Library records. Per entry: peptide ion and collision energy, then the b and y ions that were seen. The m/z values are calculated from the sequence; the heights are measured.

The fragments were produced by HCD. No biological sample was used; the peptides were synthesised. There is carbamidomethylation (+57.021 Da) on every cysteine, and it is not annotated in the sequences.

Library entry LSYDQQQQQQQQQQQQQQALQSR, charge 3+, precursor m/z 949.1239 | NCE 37
[262.151, 100%] <y2>
[702.389, 90%] <y6>
[958.506, 90%] <y8>
[574.331, 86%] <y5>
[503.294, 85%] <y4>
[390.210, 85%] <y3>
[1086.565, 76%] <y9>
[830.448, 71%] <y7>
[1214.624, 56%] <y10>
[735.331, 24%] <b6>
[1342.682, 23%] <y11>
[607.272, 19%] <b5>
[175.119, 17%] <y1>
[201.123, 14%] <b2>

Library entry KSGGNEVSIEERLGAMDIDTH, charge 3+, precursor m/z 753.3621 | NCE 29
[156.077, 100%] <y1>
[257.124, 65%] <y2>
[1001.481, 64%] <b19(2+)>
[1001.490, 64%] <b10>
[1065.492, 31%] <y20(2+)>
[887.425, 30%] <b17(2+)>
[1052.005, 23%] <b20(2+)>
[629.298, 14%] <y11(2+)>
[1021.976, 13%] <y19(2+)>
[485.235, 12%] <y4>
[793.878, 11%] <y14(2+)>
[372.151, 10%] <y3>
[993.465, 9%] <y18(2+)>
[672.331, 8%] <b7>
[843.412, 7%] <y15(2+)>
[216.134, 6%] <b2>
[573.263, 6%] <b6>
[943.967, 5%] <b18(2+)>
[907.933, 5%] <y16(2+)>
[600.262, 4%] <y5>
[1130.532, 4%] <b11>
[872.447, 3%] <b9>
[829.912, 3%] <b16(2+)>
[643.820, 3%] <b12(2+)>
[972.445, 3%] <y9>
[759.363, 3%] <b8>
[564.777, 3%] <y10(2+)>
[764.392, 3%] <b15(2+)>
[1128.547, 3%] <y10>
[700.362, 3%] <b13(2+)>
[750.362, 3%] <y13(2+)>
[859.361, 3%] <y8>
[330.177, 2%] <b4>
[693.820, 2%] <y12(2+)>
[444.220, 2%] <b5>
[802.340, 2%] <y7>
[273.156, 2%] <b3>
[964.955, 2%] <y17(2+)>
[728.873, 1%] <b14(2+)>

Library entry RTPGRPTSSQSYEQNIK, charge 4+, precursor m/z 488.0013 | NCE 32
[578.297, 100%] <b11(2+)>
[534.781, 100%] <b10(2+)>
[470.752, 80%] <b9(2+)>
[631.341, 79%] <y5>
[794.404, 33%] <y6>
[147.113, 27%] <y1>
[502.298, 24%] <y4>
[427.236, 23%] <b8(2+)>
[881.436, 22%] <y7>
[659.829, 15%] <b12(2+)>
[374.240, 14%] <y3>
[383.720, 8%] <b7(2+)>
[260.197, 7%] <y2>
[724.350, 7%] <b13(2+)>
[284.669, 7%] <b5(2+)>
[397.706, 5%] <y6(2+)>
[845.401, 4%] <b15(2+)>
[788.379, 3%] <b14(2+)>
[642.807, 2%] <y11(2+)>
[846.421, 2%] <y15(2+)>

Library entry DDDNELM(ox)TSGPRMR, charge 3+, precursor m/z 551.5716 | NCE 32
[532.771, 100%] <y9(2+)>
[476.229, 79%] <y8(2+)>
[711.827, 61%] <y12(2+)>
[231.061, 48%] <b2>
[597.292, 48%] <y10(2+)>
[654.313, 43%] <y11(2+)>
[346.088, 17%] <b3>
[589.174, 13%] <b5>
[402.711, 10%] <y7(2+)>
[175.119, 6%] <y1>
[352.187, 6%] <y6(2+)>
[460.131, 5%] <b4>
[769.340, 4%] <y13(2+)>
[308.671, 2%] <y5(2+)>
[559.313, 2%] <y4>

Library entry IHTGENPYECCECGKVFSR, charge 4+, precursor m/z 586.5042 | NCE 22
[716.294, 100%] <y11(2+)>
[652.305, 70%] <b6>
[564.571, 47%] <y13(3+)>
[651.773, 45%] <y10(2+)>
[375.182, 19%] <b7(2+)>
[797.826, 15%] <y12(2+)>
[571.758, 10%] <y9(2+)>
[846.352, 7%] <y13(2+)>
[521.235, 6%] <b9(2+)>
[456.714, 5%] <b8(2+)>
[326.656, 5%] <b6(2+)>
[538.262, 4%] <b5>
[434.851, 4%] <y10(3+)>
[477.865, 3%] <y11(3+)>
[251.150, 3%] <b2>
[912.421, 3%] <b8>
[749.358, 3%] <b7>
[602.585, 2%] <y14(3+)>
[409.219, 2%] <y3>
[491.742, 2%] <y8(2+)>
[427.221, 2%] <y7(2+)>
[1041.464, 2%] <b9>
[698.289, 1%] <y17(3+)>
[508.288, 1%] <y4>
[601.251, 1%] <b10(2+)>
[352.198, 1%] <b3>
[853.435, 1%] <y7>
[982.477, 1%] <y8>
[262.151, 1%] <y2>
[693.404, 1%] <y6>
[1142.508, 1%] <y9>
[347.206, 1%] <y6(2+)>
[381.508, 1%] <y9(3+)>
[269.635, 1%] <b5(2+)>

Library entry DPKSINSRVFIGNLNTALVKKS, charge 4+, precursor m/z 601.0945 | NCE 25
[572.838, 100%] <y11(2+)>
[714.883, 13%] <b13(2+)>
[687.732, 8%] <y19(3+)>
[771.425, 8%] <b14(2+)>
[574.392, 7%] <y5>
[586.316, 6%] <b16(3+)>
[645.429, 6%] <y6>
[828.447, 5%] <b15(2+)>
[746.477, 4%] <y7>
[106.050, 4%] <y1>
[657.862, 4%] <b12(2+)>
[461.308, 3%] <y4>
[730.430, 2%] <y20(3+)>
[629.351, 2%] <b11(2+)>
[234.145, 2%] <y2>
[430.764, 2%] <y8(2+)>
[373.742, 2%] <y7(2+)>
[860.520, 2%] <y8>
[323.218, 1%] <y6(2+)>
[766.109, 1%] <b21(3+)>
[487.306, 1%] <y9(2+)>
[341.182, 1%] <b3>
[362.240, 1%] <y3>
[499.275, 1%] <b9(2+)>
[287.700, 1%] <y5(2+)>

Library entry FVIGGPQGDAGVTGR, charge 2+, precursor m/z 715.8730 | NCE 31
[1071.518, 100%] <y12>
[247.144, 79%] <b2>
[479.241, 57%] <y10(2+)>
[732.363, 55%] <y8>
[957.475, 45%] <y10>
[560.315, 41%] <y6>
[1184.602, 38%] <y13>
[1014.496, 36%] <y11>
[592.805, 26%] <y13(2+)>
[507.752, 23%] <y11(2+)>
[333.188, 23%] <y3>
[489.278, 18%] <y5>
[675.342, 13%] <y7>
[860.422, 12%] <y9>
[536.263, 11%] <y12(2+)>
[232.140, 8%] <y2>
[417.250, 4%] <b4>
[360.228, 4%] <b3>
[432.257, 3%] <y4>
[175.119, 3%] <y1>
[474.271, 2%] <b5>
[430.715, 2%] <y9(2+)>
[642.339, 1%] <y14(2+)>
[699.382, 1%] <b7>
[871.431, 1%] <b9>
[1283.670, 1%] <y14>
[756.404, 1%] <b8>
[571.324, 1%] <b6>